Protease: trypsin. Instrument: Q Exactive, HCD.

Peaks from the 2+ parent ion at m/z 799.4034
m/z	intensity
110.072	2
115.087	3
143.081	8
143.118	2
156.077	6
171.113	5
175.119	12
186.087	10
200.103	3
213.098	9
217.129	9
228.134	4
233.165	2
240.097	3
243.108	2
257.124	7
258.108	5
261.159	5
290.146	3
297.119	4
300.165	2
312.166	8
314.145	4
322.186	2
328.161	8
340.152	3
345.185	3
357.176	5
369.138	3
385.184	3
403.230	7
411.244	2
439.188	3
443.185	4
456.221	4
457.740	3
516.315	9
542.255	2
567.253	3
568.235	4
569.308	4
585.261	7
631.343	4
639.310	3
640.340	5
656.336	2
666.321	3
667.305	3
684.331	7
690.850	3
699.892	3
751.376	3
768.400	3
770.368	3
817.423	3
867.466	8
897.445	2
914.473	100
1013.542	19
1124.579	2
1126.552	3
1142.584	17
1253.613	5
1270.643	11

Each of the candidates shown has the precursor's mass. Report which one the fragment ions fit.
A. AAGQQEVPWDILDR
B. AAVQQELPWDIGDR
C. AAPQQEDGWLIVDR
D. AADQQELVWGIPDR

A, peptide AAGQQEVPWDILDR.

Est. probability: 99%
Peak assignments:
914.473: y7
1013.542: y8
1142.584: y9
175.119: y1
1270.643: y10
186.087: internal GQ
516.315: y4
328.161: b4
143.081: b2
257.124: internal QQ
585.261: b6
684.331: b7
403.230: y3
1253.613: y10-NH3
258.108: internal QE
357.176: internal QEV
568.235: b6-NH3
456.221: b5
631.343: y5
443.185: internal GQQE
314.145: internal GQQ
200.103: b3
457.740: y7^2+
667.305: b7-NH3
290.146: y2
115.087: a2
666.321: b7-H2O
817.423: y6
385.184: internal AGQQ
567.253: b6-H2O
240.097: internal QE-H2O
690.850: y11-H2O^2+
656.336: a7
897.445: y7-NH3
300.165: a4
1124.579: y9-H2O